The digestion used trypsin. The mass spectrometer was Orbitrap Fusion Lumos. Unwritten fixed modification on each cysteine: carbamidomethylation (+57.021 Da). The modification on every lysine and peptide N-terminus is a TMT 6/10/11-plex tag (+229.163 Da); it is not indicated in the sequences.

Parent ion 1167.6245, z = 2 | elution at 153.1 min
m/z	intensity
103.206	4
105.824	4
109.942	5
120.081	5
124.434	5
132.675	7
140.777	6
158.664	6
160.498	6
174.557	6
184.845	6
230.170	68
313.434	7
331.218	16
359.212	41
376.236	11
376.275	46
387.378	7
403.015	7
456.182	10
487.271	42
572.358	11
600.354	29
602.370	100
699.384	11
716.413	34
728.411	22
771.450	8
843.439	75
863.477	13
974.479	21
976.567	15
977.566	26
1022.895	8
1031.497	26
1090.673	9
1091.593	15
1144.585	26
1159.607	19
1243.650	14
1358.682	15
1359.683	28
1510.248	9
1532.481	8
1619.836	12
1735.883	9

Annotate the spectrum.
602.370: y(3)
843.439: b(5)
230.170: whole tag
376.275: y(1)
487.271: b(2)
359.212: b(1)
716.413: y(4)
600.354: b(3)
1031.497: b(7)
1144.585: b(8)
728.411: b(4)
974.479: b(6)
331.218: a(1)
976.567: y(6)
1091.593: y(7)
1358.682: b(10)
1243.650: b(9)
863.477: y(5)
572.358: a(3)
699.384: y(4)-NH3
120.081: imm. F

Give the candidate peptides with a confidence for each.
EQLQDMGLVDLFNPEK
Reliability: confident, 99%

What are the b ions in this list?
b1, b2, b3, b4, b5, b6, b7, b8, b9 and b10.